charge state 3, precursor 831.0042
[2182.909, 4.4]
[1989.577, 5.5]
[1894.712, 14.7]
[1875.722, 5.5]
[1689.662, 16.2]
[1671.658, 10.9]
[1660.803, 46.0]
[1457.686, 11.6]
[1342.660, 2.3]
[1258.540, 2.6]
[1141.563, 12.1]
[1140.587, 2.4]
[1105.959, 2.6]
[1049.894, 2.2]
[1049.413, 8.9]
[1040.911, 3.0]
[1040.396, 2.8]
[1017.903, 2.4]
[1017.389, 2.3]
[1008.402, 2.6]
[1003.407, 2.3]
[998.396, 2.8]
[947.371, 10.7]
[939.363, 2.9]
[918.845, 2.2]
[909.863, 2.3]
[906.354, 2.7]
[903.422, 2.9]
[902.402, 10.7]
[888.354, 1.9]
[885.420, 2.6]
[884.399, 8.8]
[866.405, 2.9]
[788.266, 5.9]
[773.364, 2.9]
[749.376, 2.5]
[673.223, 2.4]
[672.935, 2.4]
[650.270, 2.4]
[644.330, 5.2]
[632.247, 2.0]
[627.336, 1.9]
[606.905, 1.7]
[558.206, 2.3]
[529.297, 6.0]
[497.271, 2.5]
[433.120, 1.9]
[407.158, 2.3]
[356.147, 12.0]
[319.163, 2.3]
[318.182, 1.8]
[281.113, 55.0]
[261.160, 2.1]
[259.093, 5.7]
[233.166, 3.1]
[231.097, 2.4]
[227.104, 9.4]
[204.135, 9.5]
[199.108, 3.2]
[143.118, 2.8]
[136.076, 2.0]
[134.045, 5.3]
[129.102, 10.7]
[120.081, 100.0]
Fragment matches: imm F = 120.081, y1 = 134.045, internal EP-CO = 199.108, internal EP = 227.104, a2 = 231.097, internal LF-CO = 233.166, b2 = 259.093, internal LF = 261.160, y2 = 281.113, internal FGL = 318.182, internal EEP = 356.147, internal SDDD = 433.120, b4-H2O = 497.271, internal PEESD = 558.206, b5 = 644.330, b6 = 773.364, b7-H2O = 884.399, b7 = 902.402, b15-H2O++ = 909.863, b15++ = 918.845, b16++ = 947.371, b18-H2O++ = 1040.396, b18-NH3++ = 1040.911, b18++ = 1049.413, b19++ = 1105.959, b14-H2O = 1671.658, b14 = 1689.662, b16-H2O = 1875.722
Rank 1: EEKKEEEPEESDDDM[Oxidation]GFGLFD (confidence 99%)
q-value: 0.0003
From protein: Large ribosomal subunit protein P1 (LOC113492912, A0A7E5VDW5)
Location: 92-112
Organism: Trichoplusia ni
Observed mass: 2489.991 Da

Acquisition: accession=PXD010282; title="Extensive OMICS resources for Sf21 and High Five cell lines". The study's record names Spodoptera frugiperda and Trichoplusia ni. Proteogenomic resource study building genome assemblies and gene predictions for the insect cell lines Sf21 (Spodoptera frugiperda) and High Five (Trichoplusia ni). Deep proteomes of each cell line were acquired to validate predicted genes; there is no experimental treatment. Cleavage enzyme: trypsin. Where isotope peaks gave a fragment's charge, it was converted to its singly charged m/z.